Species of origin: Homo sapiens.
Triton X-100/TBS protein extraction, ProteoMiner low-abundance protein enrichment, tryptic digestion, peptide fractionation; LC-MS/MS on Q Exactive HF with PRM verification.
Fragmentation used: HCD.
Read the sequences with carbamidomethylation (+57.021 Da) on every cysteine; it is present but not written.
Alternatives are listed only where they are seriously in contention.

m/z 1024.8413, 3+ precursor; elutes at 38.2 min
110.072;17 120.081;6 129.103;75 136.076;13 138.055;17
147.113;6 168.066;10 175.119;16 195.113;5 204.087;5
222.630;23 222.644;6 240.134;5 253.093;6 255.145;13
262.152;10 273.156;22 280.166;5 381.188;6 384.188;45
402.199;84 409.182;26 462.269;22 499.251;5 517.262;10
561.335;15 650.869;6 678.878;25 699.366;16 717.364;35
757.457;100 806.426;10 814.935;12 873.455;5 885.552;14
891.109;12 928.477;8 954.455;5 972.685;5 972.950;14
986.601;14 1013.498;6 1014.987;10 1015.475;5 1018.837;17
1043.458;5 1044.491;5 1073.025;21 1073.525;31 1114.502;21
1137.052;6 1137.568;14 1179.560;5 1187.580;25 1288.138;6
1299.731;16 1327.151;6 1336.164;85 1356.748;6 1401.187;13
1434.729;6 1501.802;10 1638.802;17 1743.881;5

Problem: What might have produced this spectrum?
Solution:
- GSKEPSITQGNTEDQGSGPSETKPVVSISR, probability 99%

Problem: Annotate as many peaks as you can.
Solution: 175.12 -> y1, 262.15 -> y2, 462.27 -> y4, 561.34 -> y5, 757.46 -> y7, 885.55 -> y8, 986.60 -> y9, 1299.73 -> y12, 1356.75 -> y13, 678.88 -> y13++, 814.94 -> y16++, 1743.88 -> y17, 1073.03 -> y21++, 1137.05 -> y22++, 1187.58 -> y23++, 1336.16 -> y26++, 273.16 -> b3, 402.20 -> b4, 499.25 -> b5, 699.37 -> b7, 928.48 -> b9, 222.63 -> y4-H2O++, 806.43 -> y16-NH3++, 1327.15 -> y26-H2O++, 255.15 -> b3-H2O, 384.19 -> b4-H2O, 1018.84 -> precursor-H2O+++, 1073.53 -> y21++ 13C